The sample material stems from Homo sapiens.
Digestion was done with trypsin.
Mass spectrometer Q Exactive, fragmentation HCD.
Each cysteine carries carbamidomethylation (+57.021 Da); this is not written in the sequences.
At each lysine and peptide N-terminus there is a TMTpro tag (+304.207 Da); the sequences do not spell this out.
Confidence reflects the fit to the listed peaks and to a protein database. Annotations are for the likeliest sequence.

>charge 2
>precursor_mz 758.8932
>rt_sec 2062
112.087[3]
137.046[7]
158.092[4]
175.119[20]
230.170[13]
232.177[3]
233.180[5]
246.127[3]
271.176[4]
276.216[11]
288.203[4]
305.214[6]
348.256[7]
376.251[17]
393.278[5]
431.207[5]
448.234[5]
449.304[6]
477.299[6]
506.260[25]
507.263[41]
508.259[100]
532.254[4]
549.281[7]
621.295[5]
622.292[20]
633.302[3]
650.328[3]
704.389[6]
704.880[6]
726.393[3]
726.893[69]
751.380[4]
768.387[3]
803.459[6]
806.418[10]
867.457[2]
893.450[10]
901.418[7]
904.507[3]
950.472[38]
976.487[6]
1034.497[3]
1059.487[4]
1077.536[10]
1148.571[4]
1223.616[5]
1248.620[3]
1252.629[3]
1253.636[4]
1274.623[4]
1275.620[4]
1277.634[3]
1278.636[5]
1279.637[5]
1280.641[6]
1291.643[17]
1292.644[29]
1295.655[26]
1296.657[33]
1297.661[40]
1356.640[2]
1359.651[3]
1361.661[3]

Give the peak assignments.
175.119: y1; 288.203: y2; 448.234: y3; 549.281: y4; 650.328: y5; 806.418: y7; 893.450: y8; 376.251: b1; 477.299: b2; 768.387: b5; 867.457: b6; 158.092: y1-NH3; 271.176: y2-NH3; 431.207: y3-NH3; 532.254: y4-NH3; 633.302: y5-NH3; 976.487: y9-CH4SO; 1077.536: y10-CH4SO; 704.389: b5-CH4SO; 803.459: b6-CH4SO; 904.507: b7-CH4SO; 348.256: a1; 449.304: a2; 726.893: p-CH4SO^2; 112.087: immonium R-NH3; 305.214: whole tag

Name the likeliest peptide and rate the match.
ATM[Oxidation]SGVTTCLR - 99%

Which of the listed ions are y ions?
y1, y2, y3, y4, y5, y7 and y8.

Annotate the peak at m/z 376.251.
m/z 376.251 is due to b1, that is, the first residue (A), charge 1+.

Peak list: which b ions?
b1, b2, b5 and b6.

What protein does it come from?
Tubulin beta-4A chain (TUBB4A, P04350), residues 231 to 241 (shared; other genes: 6).